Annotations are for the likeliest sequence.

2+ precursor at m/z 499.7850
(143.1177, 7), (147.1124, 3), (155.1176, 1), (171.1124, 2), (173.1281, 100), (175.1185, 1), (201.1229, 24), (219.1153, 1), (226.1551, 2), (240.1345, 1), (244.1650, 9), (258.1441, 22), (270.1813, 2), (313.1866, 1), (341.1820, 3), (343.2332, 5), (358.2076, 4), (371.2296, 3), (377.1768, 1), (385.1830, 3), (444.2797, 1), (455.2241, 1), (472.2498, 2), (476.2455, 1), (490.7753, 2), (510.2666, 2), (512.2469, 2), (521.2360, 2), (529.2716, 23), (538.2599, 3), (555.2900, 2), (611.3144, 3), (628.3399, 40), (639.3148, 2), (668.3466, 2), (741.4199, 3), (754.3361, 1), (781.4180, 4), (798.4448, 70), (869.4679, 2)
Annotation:
173.13	a2
798.44	y8
628.34	y6
201.12	b2
529.27	y5
258.14	b3
244.17	y2
143.12	int GI-CO
343.23	a4
781.42	y8-NH3
358.21	y3
385.18	int VGNN
147.11	y1
741.42	y7
341.18	y3-NH3
371.23	b4
611.31	y6-NH3
171.11	int GI
226.16	y2-H2O
270.18	int VGI
472.25	y4
512.25	y5-NH3
490.78	p-H2O++
240.13	b3-H2O
455.22	y4-NH3
Peptide matches:
  TVGIVGNNPK (confidence 99%)
Modifications: none; Formula: C43H75N13O14; Calculated mass: 997.5556 Da; Explained intensity: 94%; Cleavages seen: 8 of 9; Measured neutral mass: 997.555 Da; Order taken from the database: T1-V2

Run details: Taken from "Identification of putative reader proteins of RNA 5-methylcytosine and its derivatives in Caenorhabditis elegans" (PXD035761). The material is from Caenorhabditis elegans. enzyme=trypsin. Instrument used: Q Exactive. Fragments with a clear isotope pattern were recalculated as singly charged ions.